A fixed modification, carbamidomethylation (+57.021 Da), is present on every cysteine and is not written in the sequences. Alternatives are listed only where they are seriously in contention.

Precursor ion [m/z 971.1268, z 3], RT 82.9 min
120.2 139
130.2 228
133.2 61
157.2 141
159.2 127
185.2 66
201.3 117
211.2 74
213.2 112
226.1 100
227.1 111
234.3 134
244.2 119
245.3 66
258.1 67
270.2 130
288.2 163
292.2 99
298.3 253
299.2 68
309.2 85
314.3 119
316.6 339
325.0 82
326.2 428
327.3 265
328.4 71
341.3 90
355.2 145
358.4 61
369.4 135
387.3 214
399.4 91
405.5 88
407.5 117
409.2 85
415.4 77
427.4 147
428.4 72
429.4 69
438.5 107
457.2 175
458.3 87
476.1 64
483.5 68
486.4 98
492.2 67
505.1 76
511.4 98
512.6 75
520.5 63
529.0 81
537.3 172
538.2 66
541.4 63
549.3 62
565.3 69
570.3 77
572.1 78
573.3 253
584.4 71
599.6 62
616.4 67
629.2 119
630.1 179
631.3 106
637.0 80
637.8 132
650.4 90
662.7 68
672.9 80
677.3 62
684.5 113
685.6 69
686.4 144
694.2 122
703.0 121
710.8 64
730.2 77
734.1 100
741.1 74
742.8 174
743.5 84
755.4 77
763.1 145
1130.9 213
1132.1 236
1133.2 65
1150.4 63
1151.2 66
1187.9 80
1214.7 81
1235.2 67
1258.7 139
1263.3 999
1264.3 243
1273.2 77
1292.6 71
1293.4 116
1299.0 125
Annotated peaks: 407.5 [y3] | 316.6 [y5 2+] | 438.5 [y7 2+] | 734.1 [y12 2+] | 1150.4 [y20 2+] | 387.3 [b3] | 541.4 [b5] | 1258.7 [b12] | 130.2 [y1-NH3] | 292.2 [y2-H2O] | 298.3 [b2-H2O] | 288.2 [a2] | 584.4 [a6] | 120.2 [F immonium] | 159.2 [W immonium]
Peptide call: EWAPGAEGVFLTGEFSGWNPFSHPYK as its M+1 isotope - 20%; else EWAPGAEGVFLTGEFSGWN[Deamidated]PFSHPYK - 10%
Neutral mass: 2910.359 Da (M+1 peak)

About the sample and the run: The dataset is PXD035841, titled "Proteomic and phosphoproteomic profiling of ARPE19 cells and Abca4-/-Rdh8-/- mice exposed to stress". Species listed for the study: Homo sapiens and Mus musculus. Sample details: genotype: Abca4-/-Rdh8-/- double knockout; material: retina. Peptides were generated by digestion with trypsin. Mass spectrometer: Orbitrap Fusion Lumos. Fragmentation method: HCD. Fragment m/z values are accurate only to about 0.5.